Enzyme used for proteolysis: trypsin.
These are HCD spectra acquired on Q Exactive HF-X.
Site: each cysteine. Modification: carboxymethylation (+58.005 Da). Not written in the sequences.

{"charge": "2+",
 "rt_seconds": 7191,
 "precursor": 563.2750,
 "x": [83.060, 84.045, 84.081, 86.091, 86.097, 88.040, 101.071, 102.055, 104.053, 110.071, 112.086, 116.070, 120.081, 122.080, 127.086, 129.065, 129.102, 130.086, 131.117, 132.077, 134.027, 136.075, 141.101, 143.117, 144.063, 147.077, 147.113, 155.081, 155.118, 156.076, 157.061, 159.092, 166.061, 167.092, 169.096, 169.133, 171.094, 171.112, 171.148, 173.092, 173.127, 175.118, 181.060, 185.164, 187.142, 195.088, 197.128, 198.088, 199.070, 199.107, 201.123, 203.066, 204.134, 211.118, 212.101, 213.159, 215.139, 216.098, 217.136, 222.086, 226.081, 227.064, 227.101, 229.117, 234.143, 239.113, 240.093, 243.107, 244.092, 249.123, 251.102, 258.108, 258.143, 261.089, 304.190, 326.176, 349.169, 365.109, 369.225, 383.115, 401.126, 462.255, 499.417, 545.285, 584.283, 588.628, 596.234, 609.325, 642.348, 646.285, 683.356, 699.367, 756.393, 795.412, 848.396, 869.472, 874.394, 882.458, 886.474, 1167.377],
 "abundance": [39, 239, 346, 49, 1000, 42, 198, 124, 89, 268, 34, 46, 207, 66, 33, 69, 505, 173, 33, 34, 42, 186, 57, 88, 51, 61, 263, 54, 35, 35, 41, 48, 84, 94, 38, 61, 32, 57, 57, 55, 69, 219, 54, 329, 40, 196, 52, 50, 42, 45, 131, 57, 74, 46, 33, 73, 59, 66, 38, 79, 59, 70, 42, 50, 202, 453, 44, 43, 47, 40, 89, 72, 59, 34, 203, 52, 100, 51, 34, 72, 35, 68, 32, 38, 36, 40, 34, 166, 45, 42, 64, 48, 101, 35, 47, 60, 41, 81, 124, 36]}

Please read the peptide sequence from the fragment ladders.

For precursor m/z 563.2750 and charge 2+: neutral mass 1124.535 Da.

The y series goes from the C-terminus, and its starting value is water plus a proton (19.018):
y1 147.113: +128.095 = K
y2 234.143: +87.030 = S
y3 349.169: +115.026 = D
y4 462.255: +113.086 = L/I
y5 609.325: +147.070 = F
y 795.412: +186.087 = a gap that fits W, or S + V (order open)
y 882.458: +87.046 = S
Difference between MH+ and the last y ion: 243.08 = a gap that fits D + Q, or E + N, or G + W (order open)

Reading, N- to C-terminus: [243.08]S[186.087]FLDSK (unresolved stretches are given as masses). Any L could be I.

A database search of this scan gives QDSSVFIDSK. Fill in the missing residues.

QD accounts for the 243.08 gap (calc. 243.086).
SV accounts for the 186.087 gap (calc. 186.100).
Its calculated mass is 1124.535 Da, and the precursor gives 1124.535.

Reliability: 99%
Marked peaks: 147.113 is y1 +K | 234.143 is y2 +S | 349.169 is y3 +D | 462.255 is y4 +I | 609.325 is y5 +F | 795.412 is y7 +SV | 882.458 is y8 +S | 244.092 is b2 +QD | 129.102 is y1-H2O | 130.086 is y1-NH3 | 226.081 is b2-H2O | 227.064 is b2-NH3 | 401.126 is b4-NH3 | 646.285 is b6-H2O | 874.394 is b8-H2O | 101.071 is a1 | 216.098 is a2 | 84.045 is Q-NH3 immonium | 84.081 is K-NH3 immonium | 86.097 is L/I immonium | 88.040 is D immonium | 120.081 is F immonium